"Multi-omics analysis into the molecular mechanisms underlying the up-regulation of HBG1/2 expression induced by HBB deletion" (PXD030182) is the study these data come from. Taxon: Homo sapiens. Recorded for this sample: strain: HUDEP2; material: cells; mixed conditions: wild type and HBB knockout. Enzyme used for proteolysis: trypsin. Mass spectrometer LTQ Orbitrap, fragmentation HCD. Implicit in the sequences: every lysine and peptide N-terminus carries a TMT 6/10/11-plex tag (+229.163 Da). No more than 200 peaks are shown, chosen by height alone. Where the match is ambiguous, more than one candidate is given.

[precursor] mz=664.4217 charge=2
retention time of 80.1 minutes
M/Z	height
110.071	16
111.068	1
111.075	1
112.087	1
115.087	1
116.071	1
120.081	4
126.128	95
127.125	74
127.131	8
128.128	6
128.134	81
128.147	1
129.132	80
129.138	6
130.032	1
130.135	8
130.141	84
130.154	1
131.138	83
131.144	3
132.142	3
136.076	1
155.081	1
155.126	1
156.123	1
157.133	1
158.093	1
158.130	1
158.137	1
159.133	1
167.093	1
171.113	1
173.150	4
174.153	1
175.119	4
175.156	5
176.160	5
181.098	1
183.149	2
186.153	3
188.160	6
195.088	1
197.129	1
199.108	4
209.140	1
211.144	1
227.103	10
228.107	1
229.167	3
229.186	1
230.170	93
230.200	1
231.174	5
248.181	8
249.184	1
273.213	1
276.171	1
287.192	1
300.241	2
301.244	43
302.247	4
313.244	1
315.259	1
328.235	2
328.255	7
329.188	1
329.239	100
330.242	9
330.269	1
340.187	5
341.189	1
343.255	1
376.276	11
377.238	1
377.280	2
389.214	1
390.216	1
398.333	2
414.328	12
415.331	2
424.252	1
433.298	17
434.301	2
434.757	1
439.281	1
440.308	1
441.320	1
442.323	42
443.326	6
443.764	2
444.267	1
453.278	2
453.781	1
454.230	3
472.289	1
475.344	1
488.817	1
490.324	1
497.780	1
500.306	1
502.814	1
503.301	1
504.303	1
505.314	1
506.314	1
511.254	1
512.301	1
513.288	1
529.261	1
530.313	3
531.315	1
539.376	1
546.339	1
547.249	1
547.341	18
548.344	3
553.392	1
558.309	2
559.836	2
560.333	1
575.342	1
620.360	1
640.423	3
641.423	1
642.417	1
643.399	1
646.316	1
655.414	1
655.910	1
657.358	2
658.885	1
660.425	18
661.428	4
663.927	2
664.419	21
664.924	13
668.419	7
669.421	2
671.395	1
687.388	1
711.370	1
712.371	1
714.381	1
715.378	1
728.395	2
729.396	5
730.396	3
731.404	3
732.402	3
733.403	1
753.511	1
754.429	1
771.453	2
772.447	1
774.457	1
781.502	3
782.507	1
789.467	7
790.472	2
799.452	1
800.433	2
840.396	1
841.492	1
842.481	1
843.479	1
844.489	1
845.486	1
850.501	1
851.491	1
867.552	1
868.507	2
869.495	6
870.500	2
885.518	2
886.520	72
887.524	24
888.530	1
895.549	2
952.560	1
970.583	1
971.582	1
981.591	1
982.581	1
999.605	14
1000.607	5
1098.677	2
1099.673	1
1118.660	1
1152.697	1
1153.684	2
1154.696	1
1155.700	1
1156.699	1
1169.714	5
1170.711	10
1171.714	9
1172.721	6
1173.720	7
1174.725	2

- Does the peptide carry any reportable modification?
  No modification to report.

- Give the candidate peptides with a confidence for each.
  1. VIPELNGK, probability 99%

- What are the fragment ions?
  329.239 = b1+; 126.128 = reporter ion; 230.170 = intact tag; 130.141 = reporter ion; 131.138 = reporter ion; 128.134 = reporter ion; 129.132 = reporter ion; 127.125 = reporter ion; 886.520 = y6+; 301.244 = a1+; 442.323 = b2+; 887.524 = y6+ isotope; 664.419 = p++; 547.341 = y3+; 660.425 = y4+; 433.298 = y2+; 999.605 = y7+; 664.924 = p++ isotope; 414.328 = a2+; 376.276 = y1+; 227.103 = internal PE; 330.242 = b1+ isotope; 130.135 = reporter ion; 127.131 = reporter ion; 668.419 = b4+; 789.467 = y5+; 128.128 = reporter ion; 869.495 = y6-NH3+; 443.326 = b2+ isotope; 129.138 = reporter ion; 1000.607 = y7+ isotope; 340.187 = internal IPE; 231.174 = intact tag isotope; 199.108 = internal PE-CO; 661.428 = y4+ isotope; 302.247 = a1+ isotope; 548.344 = y3+ isotope; 131.144 = reporter ion; 640.423 = a4+; 530.313 = y3-NH3+; 132.142 = reporter ion isotope; 781.502 = b5+; 454.230 = internal PELN; 868.507 = y6-H2O+; 790.472 = y5+ isotope; 377.280 = y1+ isotope; 669.421 = b4+ isotope; 771.453 = y5-H2O+; 895.549 = b6+; 434.301 = y2+ isotope; 870.500 = y6-NH3+ isotope; 443.764 = y6++; 183.149 = internal IP-CO; 415.331 = a2+ isotope; 982.581 = y7-NH3+; 211.144 = internal IP; 772.447 = y5-NH3+; 643.399 = y4-NH3+; 655.910 = p-NH3++; 753.511 = a5+; 952.560 = b7+; 782.507 = b5+ isotope; 641.423 = a4+ isotope; 444.267 = y6++ isotope; 655.414 = p-H2O++; 500.306 = y7++; 511.254 = internal PELNG; 228.107 = internal PE isotope; 981.591 = y7-H2O+; 531.315 = y3-NH3+ isotope; 341.189 = internal IPE isotope; 539.376 = b3+; 434.757 = y6-H2O++; 642.417 = y4-H2O+; 867.552 = a6+; 888.530 = y6+ 2nd isotope

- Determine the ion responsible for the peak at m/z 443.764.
  m/z: 443.764 | Ion: y6++ | Description: the last 6 residues (PELNGK), charge 2+